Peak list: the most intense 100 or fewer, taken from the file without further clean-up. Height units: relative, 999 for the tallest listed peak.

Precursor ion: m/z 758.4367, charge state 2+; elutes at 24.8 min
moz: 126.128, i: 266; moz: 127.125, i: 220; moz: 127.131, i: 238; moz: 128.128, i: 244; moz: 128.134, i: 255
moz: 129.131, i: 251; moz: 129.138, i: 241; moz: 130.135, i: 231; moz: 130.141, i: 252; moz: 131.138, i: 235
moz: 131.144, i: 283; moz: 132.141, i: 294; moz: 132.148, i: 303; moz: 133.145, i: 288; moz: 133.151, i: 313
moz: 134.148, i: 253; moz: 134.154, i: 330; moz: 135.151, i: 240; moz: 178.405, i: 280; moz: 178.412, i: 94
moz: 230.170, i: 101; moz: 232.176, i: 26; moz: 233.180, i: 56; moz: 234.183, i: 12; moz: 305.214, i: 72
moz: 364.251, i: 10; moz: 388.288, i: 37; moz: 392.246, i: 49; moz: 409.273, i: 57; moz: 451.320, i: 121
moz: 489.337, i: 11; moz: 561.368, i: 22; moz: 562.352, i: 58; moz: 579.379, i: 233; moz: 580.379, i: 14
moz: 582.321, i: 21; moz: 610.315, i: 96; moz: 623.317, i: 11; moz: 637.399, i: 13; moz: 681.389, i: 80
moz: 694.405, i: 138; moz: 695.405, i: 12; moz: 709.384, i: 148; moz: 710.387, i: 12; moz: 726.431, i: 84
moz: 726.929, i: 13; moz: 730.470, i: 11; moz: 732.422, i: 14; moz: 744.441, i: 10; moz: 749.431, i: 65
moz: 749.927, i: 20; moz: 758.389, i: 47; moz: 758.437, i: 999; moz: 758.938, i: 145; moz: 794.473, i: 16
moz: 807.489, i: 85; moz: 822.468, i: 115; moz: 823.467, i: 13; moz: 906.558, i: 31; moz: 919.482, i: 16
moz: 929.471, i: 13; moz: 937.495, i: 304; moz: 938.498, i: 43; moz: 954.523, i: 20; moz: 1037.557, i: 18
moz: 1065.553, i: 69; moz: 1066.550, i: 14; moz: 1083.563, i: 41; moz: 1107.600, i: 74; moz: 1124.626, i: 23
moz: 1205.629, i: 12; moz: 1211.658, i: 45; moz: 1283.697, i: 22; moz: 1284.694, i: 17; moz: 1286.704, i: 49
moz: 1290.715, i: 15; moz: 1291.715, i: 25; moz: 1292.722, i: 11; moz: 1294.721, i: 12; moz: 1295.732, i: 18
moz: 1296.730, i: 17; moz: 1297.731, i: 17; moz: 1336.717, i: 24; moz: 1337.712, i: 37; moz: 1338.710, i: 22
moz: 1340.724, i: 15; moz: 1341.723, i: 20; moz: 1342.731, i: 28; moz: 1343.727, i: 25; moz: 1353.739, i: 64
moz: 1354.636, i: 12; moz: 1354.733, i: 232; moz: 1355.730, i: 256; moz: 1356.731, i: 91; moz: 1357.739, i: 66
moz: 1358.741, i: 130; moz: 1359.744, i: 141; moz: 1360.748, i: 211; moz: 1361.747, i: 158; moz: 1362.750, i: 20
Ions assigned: 451.32 (y1); 579.38 (y2); 694.41 (y3); 807.49 (y4); 906.56 (y5); 1124.63 (y6); 392.25 (b1); 610.32 (b2); 709.38 (b3); 822.47 (b4); 937.50 (b5); 1065.55 (b6); 561.37 (y2-H2O); 562.35 (y2-NH3); 1107.60 (y6-NH3); 919.48 (b5-H2O); 364.25 (a1); 582.32 (a2); 681.39 (a3); 794.47 (a4); 1037.56 (a6); 749.43 (parent-H2O++); 758.44 (parent++); 305.21 (intact tag); 126.13 (reporter); 127.13 (reporter); 127.13 (reporter); 128.13 (reporter); 128.13 (reporter); 129.13 (reporter); 129.14 (reporter); 130.14 (reporter); 130.14 (reporter); 131.14 (reporter); 131.14 (reporter); 132.14 (reporter); 132.15 (reporter); 133.15 (reporter); 133.15 (reporter); 134.15 (reporter); 134.15 (reporter); 135.15 (reporter); 580.38 (y2 iso1); 695.41 (y3 iso1); 710.39 (b3 iso1); 749.93 (parent-H2O++ iso1); 758.94 (parent++ iso1); 823.47 (b4 iso1); 938.50 (b5 iso1); 1066.55 (b6 iso1)
Ranked matches: {"(tmtpro)-SW(diox)VIDQK(tmtpro)": "90%"}
Modifications: a TMTpro tag on the N-terminus, dioxidation on W2 and a TMTpro tag on K7
Calculated mass: 1514.8590 Da
Precursor error: -0.1 ppm
Protein match: Obg-like ATPase 1 (OLA1, Q9NTK5)
Protein positions: 191-197
Organism: Homo sapiens
Precursor neutral mass: 1514.859 Da
Order taken from the database: none

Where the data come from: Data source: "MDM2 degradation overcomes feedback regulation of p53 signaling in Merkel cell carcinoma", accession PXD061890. Sample origin: Homo sapiens. Enzymatic digestion was performed using trypsin. For these measurements the instrument was Orbitrap Fusion Lumos and fragmentation was done by HCD.